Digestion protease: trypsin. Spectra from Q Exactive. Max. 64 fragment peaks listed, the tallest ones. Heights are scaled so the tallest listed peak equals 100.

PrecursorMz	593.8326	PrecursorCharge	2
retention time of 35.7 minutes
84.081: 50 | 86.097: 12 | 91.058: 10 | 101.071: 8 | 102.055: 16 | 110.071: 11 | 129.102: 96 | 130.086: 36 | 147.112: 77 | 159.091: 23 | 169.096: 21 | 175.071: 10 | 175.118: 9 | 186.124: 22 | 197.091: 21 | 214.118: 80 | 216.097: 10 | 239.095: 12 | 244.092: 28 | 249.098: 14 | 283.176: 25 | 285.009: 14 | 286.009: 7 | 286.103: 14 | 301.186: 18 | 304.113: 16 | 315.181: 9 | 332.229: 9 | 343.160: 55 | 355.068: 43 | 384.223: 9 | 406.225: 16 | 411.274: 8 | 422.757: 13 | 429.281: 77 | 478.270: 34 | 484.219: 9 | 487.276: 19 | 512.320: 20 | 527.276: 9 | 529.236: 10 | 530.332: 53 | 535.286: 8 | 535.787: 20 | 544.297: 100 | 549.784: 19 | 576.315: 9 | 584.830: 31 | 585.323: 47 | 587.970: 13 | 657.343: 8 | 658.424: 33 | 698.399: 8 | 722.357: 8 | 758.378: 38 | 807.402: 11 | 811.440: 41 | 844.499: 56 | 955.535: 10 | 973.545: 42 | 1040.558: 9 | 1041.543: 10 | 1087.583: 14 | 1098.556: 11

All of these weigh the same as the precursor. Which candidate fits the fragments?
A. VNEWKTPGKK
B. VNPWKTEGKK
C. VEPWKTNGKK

Selected: A, VNEWKTPGKK.

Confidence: near certain
Interpreted peaks: [(147.112, "y1+"), (332.229, "y3+"), (429.281, "y4+"), (530.332, "y5+"), (658.424, "y6+"), (844.499, "y7+"), (422.757, "y7++"), (973.545, "y8+"), (487.276, "y8++"), (1087.583, "y9+"), (544.297, "y9++"), (214.118, "b2+"), (343.160, "b3+"), (529.236, "b4+"), (657.343, "b5+"), (758.378, "b6+"), (1040.558, "b9+"), (129.102, "y1-H2O+"), (130.086, "y1-NH3+"), (512.320, "y5-H2O+"), (955.535, "y8-H2O+"), (478.270, "y8-H2O++"), (535.286, "y9-H2O++"), (535.787, "y9-NH3++"), (197.091, "b2-NH3+"), (186.124, "a2+"), (584.830, "precursor-H2O++"), (585.323, "precursor-NH3++"), (216.097, "int. NE-CO"), (244.092, "int. NE"), (283.176, "int. PGK"), (315.181, "int. WK"), (384.223, "int. KTPG"), (84.081, "imm. K-NH3"), (102.055, "imm. E"), (159.091, "imm. W")]